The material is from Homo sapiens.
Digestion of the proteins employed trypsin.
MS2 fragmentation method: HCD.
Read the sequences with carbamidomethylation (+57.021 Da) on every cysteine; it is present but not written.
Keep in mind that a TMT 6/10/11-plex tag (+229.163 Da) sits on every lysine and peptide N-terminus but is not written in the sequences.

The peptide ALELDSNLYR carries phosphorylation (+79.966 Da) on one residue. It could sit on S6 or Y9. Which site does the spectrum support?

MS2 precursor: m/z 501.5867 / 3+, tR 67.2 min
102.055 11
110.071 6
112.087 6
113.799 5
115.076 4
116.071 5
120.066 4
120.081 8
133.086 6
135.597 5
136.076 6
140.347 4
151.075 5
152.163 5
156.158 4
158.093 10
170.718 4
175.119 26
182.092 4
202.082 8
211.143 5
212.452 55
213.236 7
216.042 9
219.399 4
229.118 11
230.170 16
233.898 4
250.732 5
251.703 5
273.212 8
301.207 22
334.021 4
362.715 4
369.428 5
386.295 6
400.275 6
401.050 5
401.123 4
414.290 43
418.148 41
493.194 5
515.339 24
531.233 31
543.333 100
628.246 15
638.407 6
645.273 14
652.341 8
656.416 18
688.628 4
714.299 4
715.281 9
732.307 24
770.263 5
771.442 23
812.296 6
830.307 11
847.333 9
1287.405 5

Result: site Y9, ALELDSNLY(+79.97)R. The ion evidence from y2 at 418.148, y3 at 531.233 and y4 at 645.273 matches a modified Y9 and not a modification on S6.

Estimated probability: 99%
Identified fragments:
102.055	imm. E
112.087	imm. R-NH3
136.076	imm. Y
158.093	y1-NH3
175.119	y1
202.082	internal SN
216.042	imm. Y(ph)
229.118	internal LD
230.170	tag ion
273.212	a1
301.207	b1
386.295	a2
401.123	y2-NH3
414.290	b2
418.148	y2
515.339	a3
531.233	y3
543.333	b3
628.246	y4-NH3
638.407	b4-H2O
645.273	y4
656.416	b4
714.299	y5-H2O
715.281	y5-NH3
732.307	y5
771.442	b5
830.307	y6-NH3
847.333	y6